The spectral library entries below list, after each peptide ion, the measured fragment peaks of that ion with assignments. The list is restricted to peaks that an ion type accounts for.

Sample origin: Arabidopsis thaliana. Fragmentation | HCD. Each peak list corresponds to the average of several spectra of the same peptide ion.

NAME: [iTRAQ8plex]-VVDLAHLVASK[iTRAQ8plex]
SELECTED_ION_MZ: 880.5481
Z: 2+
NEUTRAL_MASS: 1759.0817
# M/Z | height | Ion
110.071 | 49 | imm H
322.187 | 18 | int(LAH)
404.276 | 76 | b(1)
451.311 | 14 | y(1)
503.344 | 24 | b(2)
609.383 | 19 | y(3)
618.372 | 100 | b(3)
731.456 | 45 | b(4)
802.493 | 75 | b(5)
939.550 | 27 | b(6)
$$$$
Reliability: secure, 99%

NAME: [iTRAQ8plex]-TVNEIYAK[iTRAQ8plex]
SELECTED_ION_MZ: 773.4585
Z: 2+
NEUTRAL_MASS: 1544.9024
# M/Z | height | Ion
136.075 | 49 | imm Y
305.212 | 29 | tag ion
406.257 | 66 | b(1)
451.314 | 47 | y(1)
487.322 | 30 | b(2)-18
505.328 | 25 | b(2)
522.352 | 23 | y(2)
619.370 | 47 | b(3)
720.409 | 42 | a(4)
730.401 | 19 | b(4)-18
748.408 | 100 | b(4)
861.505 | 27 | b(5)
$$$$
Reliability: secure, 99%

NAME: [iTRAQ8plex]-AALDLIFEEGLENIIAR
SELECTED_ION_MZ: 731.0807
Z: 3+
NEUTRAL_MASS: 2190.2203
# M/Z | height | Ion
102.054 | 8 | imm E
175.118 | 27 | y(1)
226.082 | 8 | int(EN-18)
229.126 | 7 | y(2)-17
244.092 | 12 | int(EN)
246.155 | 14 | y(2)
249.123 | 13 | int(FE-28)
277.118 | 11 | int(FE)
300.155 | 8 | int(ALD)
357.176 | 9 | int(LEN)
359.239 | 9 | y(3)
376.246 | 38 | b(1)
447.283 | 30 | b(2)
560.367 | 12 | b(3)
586.366 | 11 | y(5)
675.394 | 100 | b(4)
715.407 | 10 | y(6)
760.482 | 6 | a(5)
788.477 | 34 | b(5)
885.512 | 14 | y(8)
901.562 | 11 | b(6)
1014.555 | 7 | y(9)
$$$$
Reliability: secure, 99%